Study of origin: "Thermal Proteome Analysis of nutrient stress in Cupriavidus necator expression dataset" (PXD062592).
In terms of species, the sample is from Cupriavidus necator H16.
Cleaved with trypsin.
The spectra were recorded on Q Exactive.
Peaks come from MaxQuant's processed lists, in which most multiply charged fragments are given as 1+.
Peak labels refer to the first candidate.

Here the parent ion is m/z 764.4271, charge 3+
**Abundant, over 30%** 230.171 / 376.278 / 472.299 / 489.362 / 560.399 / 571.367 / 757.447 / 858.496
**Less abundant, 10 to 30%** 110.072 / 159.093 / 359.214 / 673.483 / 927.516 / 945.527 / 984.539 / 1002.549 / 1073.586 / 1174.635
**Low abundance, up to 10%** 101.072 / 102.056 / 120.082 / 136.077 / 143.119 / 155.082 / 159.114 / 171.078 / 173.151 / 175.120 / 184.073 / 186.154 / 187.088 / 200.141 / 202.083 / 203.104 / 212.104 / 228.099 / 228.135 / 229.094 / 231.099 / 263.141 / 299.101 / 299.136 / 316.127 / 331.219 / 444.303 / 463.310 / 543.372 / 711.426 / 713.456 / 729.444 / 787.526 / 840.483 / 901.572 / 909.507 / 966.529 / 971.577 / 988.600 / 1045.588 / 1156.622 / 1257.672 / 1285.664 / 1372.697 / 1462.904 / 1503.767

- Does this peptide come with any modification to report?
  Yes, it bears a TMT 6/10/11-plex tag on the N-terminus and a TMT 6/10/11-plex tag on K17.

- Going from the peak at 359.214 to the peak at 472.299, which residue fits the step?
  A residue mass of 113.084, that of leucine or isoleucine (L/I), matches the observed gap of 113.085.

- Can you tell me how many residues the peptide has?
  17 residues.

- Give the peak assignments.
  376.278 y1 +K(+229.16), 489.362 y2 +I, 560.399 y3 +A, 673.483 y4 +L, 787.526 y5 +N, 901.572 y6 +N, 988.600 y7 +S, 359.214 b1 +(+229.16)-E, 472.299 b2 +I, 571.367 b3 +V, 757.447 b4 +W, 858.496 b5 +T, 945.527 b6 +S, 1002.549 b7 +G, 1073.586 b8 +A, 1174.635 b9 +T, 971.577 y7-NH3, 840.483 b5-H2O, 927.516 b6-H2O, 984.539 b7-H2O, 1156.622 b9-H2O, 1285.664 b10-H2O, 1372.697 b11-H2O, 331.219 a1, 444.303 a2, 543.372 a3, 1045.588 a8, 184.073 internal SN-H2O, 200.141 internal NL-CO, 202.083 internal SN, 203.104 internal TE-CO, 228.135 internal NL, 229.094 internal NN, 231.099 internal TE, 316.127 internal SNN, 102.056 imm. E, 159.093 imm. W, 230.171 cleaved tag

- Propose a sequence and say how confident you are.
  (+229.16)-EIVWTSGATESNNLAIK(+229.16)
Confidence in the match: 99%
Could also be: n/a

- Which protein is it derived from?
  Cysteine desulfurase IscS (iscS, Q0KCH2), residues 69 to 85.

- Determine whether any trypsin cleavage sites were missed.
  No.

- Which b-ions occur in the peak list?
  b1, b2, b3, b4, b5, b6, b7, b8 and b9.

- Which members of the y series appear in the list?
  y1, y2, y3, y4, y5, y6 and y7.